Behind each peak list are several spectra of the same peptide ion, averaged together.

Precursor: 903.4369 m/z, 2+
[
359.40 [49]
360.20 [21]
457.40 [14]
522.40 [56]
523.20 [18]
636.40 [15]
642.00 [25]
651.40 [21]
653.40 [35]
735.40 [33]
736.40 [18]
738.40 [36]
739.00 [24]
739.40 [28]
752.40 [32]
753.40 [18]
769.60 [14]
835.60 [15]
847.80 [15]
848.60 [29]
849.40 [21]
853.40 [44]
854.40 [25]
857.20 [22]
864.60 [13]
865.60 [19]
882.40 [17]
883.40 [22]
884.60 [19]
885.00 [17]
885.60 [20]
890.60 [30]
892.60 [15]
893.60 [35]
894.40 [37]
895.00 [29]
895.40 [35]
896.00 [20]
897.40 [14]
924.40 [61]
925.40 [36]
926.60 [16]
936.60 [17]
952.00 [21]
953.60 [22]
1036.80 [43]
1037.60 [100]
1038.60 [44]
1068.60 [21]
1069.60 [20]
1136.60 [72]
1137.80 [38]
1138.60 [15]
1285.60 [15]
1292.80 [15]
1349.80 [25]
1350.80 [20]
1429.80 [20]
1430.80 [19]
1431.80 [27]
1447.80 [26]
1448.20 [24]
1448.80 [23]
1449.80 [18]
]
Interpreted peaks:
- y3, 359.40
- y4, 522.40
- y5, 651.40
- y6, 738.40
- y7, 853.40
- y8, 924.40
- y9, 1037.60
- y10, 1136.60
- y12, 1292.80
- y13, 1349.80
- b4, 457.40
- b8, 769.60
- b10, 953.60
- b11, 1068.60
- b14, 1447.80
- b7-NH3, 653.40
- b9-H2O, 864.60
- b9-NH3, 865.60
- b10-NH3, 936.60
- b14-H2O, 1429.80
- prec-H2O²⁺, 894.40
- y7 iso1, 854.40
- y8 iso1, 925.40
- y9 iso1, 1038.60
- y13 iso1, 1350.80
- b14-H2O iso1, 1430.80
Peptide candidates:
#1 NDNLGGVVIADSEYPSR (0.99)
Modifications: none
Monoisotopic mass: 1804.8592 Da
Residues the ladder does not order: N1-L4, G6-V7, P15-R17

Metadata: The sample is from Danio rerio. Fragmentation by CID. Fragment masses are of low resolution, good to about 0.5 m/z.